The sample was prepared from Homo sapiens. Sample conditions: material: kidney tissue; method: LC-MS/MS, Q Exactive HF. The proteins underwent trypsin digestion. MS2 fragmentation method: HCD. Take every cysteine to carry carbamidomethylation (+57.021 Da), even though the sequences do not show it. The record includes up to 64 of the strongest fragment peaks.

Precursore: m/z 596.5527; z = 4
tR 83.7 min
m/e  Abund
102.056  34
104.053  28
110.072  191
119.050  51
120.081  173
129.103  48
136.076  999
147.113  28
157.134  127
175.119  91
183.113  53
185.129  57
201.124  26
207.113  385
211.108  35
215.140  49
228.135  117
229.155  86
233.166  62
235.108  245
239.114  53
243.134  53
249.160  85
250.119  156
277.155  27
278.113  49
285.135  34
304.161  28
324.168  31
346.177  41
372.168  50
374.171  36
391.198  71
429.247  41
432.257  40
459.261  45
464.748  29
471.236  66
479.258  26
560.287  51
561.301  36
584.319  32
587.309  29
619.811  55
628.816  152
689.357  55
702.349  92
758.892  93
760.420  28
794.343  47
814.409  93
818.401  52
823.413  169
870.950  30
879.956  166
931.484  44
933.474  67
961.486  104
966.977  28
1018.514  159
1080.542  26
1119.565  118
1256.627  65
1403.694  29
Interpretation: YALNYLELFHTSIEQEKER
How sure: 99%
Modifications: none; Chemical formula: C108H163N27O34; Monoisotopic mass: 2382.1856 Da; Share of listed intensity explained: 83%; Measured neutral mass: 2382.182 Da; Order not fixed by the main ion series: Y1-A2, L3-N4
Explained peaks: 102.056 = E immonium, 110.072 = H immonium, 120.081 = F immonium, 136.076 = Y immonium, 157.134 = internal AL-CO, 175.119 = y1, 183.113 = internal SI-H2O, 185.129 = internal AL, 201.124 = internal SI, 207.113 = a2, 215.140 = internal LE-CO, 228.135 = internal LN, 235.108 = b2, 239.114 = internal HT, 243.134 = internal LE, 249.160 = internal YL-CO, 250.119 = internal NY-CO, 277.155 = internal YL, 278.113 = internal NY, 285.135 = internal FH, 304.161 = y2, 391.198 = internal LNY, 432.257 = y3, 560.287 = y9(2+), 561.301 = y4, 619.811 = y10-H2O(2+), 628.816 = y10(2+), 689.357 = y5, 702.349 = y11(2+), 758.892 = y12(2+), 814.409 = y13-H2O(2+), 818.401 = y6, 823.413 = y13(2+), 870.950 = y14-H2O(2+), 879.956 = y14(2+), 931.484 = y7, 961.486 = y15(2+), 1018.514 = y8, 1119.565 = y9, 1256.627 = y10, 1403.694 = y11